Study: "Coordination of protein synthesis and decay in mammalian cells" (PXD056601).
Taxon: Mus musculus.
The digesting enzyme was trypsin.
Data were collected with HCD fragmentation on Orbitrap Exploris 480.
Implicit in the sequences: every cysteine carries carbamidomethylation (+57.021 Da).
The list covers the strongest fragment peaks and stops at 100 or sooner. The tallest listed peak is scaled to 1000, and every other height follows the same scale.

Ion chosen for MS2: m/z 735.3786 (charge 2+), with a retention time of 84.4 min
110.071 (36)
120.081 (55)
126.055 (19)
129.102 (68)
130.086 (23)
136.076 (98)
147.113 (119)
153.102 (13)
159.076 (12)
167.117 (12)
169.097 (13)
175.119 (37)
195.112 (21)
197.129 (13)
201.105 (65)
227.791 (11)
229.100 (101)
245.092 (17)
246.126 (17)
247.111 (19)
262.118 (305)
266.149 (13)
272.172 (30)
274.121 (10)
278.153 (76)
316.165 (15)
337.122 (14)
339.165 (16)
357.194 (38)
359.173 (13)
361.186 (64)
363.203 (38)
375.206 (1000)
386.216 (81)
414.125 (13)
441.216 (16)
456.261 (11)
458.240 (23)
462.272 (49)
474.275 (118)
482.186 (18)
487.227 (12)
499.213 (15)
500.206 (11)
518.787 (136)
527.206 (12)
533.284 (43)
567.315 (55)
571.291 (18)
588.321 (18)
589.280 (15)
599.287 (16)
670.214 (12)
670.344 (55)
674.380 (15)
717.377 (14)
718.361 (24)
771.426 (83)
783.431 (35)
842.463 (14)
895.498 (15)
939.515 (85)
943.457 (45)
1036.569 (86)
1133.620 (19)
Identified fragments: 175.119 is y1 +R, 674.380 is y6, 771.426 is y7 +P, 386.216 is y7 2+, 842.463 is y8 +A, 939.515 is y9 +P, 1036.569 is y10 +P, 518.787 is y10 2+, 1133.620 is y11 +P, 567.315 is y11 2+, 337.122 is b2 +[Acetyl]-MY, 266.149 is internal PPA, 363.203 is internal PPPA, 110.071 is Imm-H, 136.076 is Imm-Y
Peptide call: [Acetyl]-MYPPPAPPPAPHR
Match probability: 0.90
Other possibilities: none
Modified residues: acetylation on the N-terminus
Formula: C69H100N18O16S
Precursor error: +9.6 ppm
Matched intensity: 23%
Source protein: Endoplasmic reticulum mannosyl-oligosaccharide 1,2-alpha-mannosidase (Man1b1, A2AJ15)
Residues: 1-13
Species: Mus musculus